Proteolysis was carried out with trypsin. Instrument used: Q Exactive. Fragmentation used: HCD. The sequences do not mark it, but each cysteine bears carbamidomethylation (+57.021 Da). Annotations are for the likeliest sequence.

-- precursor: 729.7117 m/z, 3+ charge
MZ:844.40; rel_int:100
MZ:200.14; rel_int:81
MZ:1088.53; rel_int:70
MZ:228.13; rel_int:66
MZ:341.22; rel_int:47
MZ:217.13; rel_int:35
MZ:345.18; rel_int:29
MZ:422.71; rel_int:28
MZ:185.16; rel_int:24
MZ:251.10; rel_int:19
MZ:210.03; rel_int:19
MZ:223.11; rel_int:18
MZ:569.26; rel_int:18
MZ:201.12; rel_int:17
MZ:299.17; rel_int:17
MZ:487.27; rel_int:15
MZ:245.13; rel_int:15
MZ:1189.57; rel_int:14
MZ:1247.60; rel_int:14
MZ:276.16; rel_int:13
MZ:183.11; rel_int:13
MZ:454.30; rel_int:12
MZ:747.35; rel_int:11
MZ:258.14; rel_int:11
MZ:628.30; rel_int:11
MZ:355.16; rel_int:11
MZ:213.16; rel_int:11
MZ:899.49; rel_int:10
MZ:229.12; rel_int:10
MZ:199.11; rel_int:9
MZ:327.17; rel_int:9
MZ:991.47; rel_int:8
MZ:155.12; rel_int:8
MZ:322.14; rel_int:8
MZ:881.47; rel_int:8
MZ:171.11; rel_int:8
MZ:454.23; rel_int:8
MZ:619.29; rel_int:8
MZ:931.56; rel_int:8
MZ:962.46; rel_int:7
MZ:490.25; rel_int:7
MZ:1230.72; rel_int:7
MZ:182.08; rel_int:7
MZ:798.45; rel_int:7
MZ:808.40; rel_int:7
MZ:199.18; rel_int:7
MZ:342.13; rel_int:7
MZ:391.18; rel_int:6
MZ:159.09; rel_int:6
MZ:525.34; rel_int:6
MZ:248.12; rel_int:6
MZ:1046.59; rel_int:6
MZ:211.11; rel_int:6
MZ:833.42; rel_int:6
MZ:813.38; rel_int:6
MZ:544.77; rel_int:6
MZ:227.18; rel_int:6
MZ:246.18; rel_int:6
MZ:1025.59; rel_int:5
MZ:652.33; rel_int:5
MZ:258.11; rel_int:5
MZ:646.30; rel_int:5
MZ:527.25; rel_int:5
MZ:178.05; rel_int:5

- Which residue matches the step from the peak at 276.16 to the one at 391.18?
  That is a gap of 115.02, so it matches aspartate (D) (residue mass 115.03).

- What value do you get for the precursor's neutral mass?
  Using (m/z − 1.00728) × 3, the mass is 2186.113 Da.

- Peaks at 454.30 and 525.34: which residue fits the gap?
  Spacing 71.04 -> alanine (A), residue mass 71.04.

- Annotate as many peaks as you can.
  {"internal TP-CO": 171.11, "internal VT-H2O": 183.11, "internal TP": 199.11, "internal IL-CO": 199.18, "a2": 200.14, "internal VT": 201.12, "b2-NH3": 211.11, "internal PF-CO": 217.13, "internal IL": 227.18, "b2": 228.13, "internal EV": 229.12, "internal PF": 245.13, "internal GAE": 258.11, "y2-H2O": 258.14, "y2": 276.16, "b3": 341.22, "internal PGAE": 355.16, "y3": 391.18, "y8^2+": 422.71, "internal PGAEV": 454.23, "b4": 454.30, "y4": 490.25, "b5": 525.34, "y10^2+": 544.77, "internal PGAEVD": 569.26, "y5": 619.29, "y7": 747.35, "y8": 844.40, "b9-H2O": 881.47, "b9": 899.49, "y9": 991.47, "y10": 1088.53, "y11": 1189.57}

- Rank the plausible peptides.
  NILIATGSEVTPFPGAEVDEK
Confidence: 0.99